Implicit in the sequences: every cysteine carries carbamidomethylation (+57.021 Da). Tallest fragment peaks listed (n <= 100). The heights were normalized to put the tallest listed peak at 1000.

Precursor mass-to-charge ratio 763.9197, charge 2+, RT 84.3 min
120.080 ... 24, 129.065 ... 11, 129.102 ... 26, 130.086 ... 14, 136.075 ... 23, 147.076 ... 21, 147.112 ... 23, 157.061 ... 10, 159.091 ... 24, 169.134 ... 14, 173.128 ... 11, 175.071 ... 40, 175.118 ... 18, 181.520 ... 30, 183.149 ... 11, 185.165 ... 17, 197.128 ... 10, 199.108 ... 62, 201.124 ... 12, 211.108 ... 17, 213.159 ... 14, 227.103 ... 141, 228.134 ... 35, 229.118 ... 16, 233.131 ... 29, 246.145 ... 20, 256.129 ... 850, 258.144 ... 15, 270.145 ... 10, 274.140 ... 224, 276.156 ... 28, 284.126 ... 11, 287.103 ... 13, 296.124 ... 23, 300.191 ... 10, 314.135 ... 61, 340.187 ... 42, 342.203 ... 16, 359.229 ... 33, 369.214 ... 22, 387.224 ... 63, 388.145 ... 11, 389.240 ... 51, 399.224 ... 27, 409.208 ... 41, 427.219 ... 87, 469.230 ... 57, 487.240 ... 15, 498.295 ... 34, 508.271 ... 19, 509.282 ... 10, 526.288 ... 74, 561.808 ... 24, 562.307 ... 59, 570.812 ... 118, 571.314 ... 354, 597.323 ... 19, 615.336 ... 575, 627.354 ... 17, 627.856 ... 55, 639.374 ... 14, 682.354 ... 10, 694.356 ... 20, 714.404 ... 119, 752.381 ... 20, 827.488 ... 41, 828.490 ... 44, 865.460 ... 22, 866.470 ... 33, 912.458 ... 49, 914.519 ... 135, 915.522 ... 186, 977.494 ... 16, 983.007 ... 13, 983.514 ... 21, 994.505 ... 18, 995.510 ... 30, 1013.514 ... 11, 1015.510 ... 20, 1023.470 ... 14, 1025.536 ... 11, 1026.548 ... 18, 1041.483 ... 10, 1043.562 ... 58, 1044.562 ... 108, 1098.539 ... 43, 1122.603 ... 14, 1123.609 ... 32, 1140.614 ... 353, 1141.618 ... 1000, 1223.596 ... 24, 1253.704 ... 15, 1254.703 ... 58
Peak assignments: 147.112 is y1 +K, 276.156 is y2 +E, 389.240 is y3 +L, 615.336 is y5 +PE, 714.404 is y6 +V, 827.488 is y7 +I, 914.519 is y8 +S, 1043.562 is y9 +E, 1140.614 is y10 +P, 570.812 is y10(2+), 1253.704 is y11 +L, 627.354 is y11(2+), 175.071 is b2 +SS, 274.140 is b3 +V, 387.224 is b4 +L, 129.102 is y1-H2O, 130.086 is y1-NH3, 258.144 is y2-H2O, 597.323 is y5-H2O, 1122.603 is y10-H2O, 561.808 is y10-H2O(2+), 157.061 is b2-H2O, 256.129 is b3-H2O, 369.214 is b4-H2O, 147.076 is a2, 246.145 is a3, 359.229 is a4, 169.134 is internal VP-CO, 173.128 is internal SI-CO, 185.165 is internal VL-CO, 197.128 is internal VP, 199.108 is internal PE-CO, 201.124 is internal SI, 213.159 is internal VL, 227.103 is internal PE, 296.124 is internal PES-H2O, 300.191 is internal SVL, 314.135 is internal PES, 340.187 is internal LPE, 427.219 is internal LPES, 469.230 is internal PELE, 526.288 is internal PESIV, 828.490 is y7 13C
Likeliest peptide: SSVLPESIVPELEK 99%
PTMs: none; Molecular formula: C68H115N15O24; Monoisotopic mass: 1525.8239 Da; Precursor mass error: +0.6 ppm; Bonds covered: 11 of 13; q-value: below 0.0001; Protein: Violaxanthin de-epoxidase (KIW84_030223, A0A9D4XP18); Location: 339-352; Precursor neutral mass: 1525.825 Da; Stretches of unproven order: P10-E11

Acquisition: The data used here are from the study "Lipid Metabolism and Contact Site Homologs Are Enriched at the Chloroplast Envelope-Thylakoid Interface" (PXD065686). This sample is of Lathyrus oleraceus origin. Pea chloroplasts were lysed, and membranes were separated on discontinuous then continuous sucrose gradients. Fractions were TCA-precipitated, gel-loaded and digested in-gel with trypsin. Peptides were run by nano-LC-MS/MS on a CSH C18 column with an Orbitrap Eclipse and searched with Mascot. Protease: trypsin. Acquisition was done on Orbitrap Eclipse.